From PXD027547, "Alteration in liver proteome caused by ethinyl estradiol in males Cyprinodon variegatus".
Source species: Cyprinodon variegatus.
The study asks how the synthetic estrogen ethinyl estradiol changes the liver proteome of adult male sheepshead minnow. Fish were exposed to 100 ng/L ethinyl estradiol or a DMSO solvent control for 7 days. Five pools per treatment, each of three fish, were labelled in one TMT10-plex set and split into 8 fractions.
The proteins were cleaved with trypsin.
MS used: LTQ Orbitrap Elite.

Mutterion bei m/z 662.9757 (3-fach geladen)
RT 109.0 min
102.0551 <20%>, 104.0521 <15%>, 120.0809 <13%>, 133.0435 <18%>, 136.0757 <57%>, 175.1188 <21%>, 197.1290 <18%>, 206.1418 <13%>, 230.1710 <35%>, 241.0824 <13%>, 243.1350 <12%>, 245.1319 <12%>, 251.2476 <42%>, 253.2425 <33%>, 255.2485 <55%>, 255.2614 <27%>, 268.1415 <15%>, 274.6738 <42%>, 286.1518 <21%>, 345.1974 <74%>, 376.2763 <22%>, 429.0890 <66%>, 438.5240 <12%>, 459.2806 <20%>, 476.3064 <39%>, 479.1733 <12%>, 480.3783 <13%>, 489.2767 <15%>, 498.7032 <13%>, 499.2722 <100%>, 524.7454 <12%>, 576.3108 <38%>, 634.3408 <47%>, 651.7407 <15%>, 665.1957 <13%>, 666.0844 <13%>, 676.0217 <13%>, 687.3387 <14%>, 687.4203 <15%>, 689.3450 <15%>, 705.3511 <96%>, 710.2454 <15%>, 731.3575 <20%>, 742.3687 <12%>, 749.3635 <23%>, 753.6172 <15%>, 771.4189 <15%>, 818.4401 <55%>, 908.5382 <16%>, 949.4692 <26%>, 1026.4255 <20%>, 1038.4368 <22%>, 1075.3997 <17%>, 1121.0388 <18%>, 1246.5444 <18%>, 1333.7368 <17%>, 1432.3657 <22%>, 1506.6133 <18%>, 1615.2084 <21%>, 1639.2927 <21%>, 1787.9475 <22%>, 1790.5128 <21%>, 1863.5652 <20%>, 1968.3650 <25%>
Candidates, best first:
- (+229.16)-DPGYSC(+57.02)EMLESSVQR (prob. 99%)
Modifications: a TMT 6/10/11-plex tag on the N-terminus and carbamidomethylation on C6
Chemical formula: C79[13C]4H132N21[15N]O30S2
Error: +1.4 ppm
Bonds covered: 9 of 14
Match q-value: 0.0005
From protein: Mitochondrial enolase superfamily member 1 (A0A3Q2DPB8)
Residues: 408-422
Order taken from the database: P2-G3, Y4-S5, C6-E7, S12-Q14
Assignments: immonium E 102.06, immonium M 104.05, immonium C(cam) 133.04, immonium Y 136.08, y1 175.12, whole tag 230.17, y2-NH3 286.15, b1 345.20, y4 489.28, b3 499.27, y5 576.31, y6-H2O 687.34, y6 705.35, b5-H2O 731.36, b5 749.36, y7 818.44, y8 949.47, b7 1038.44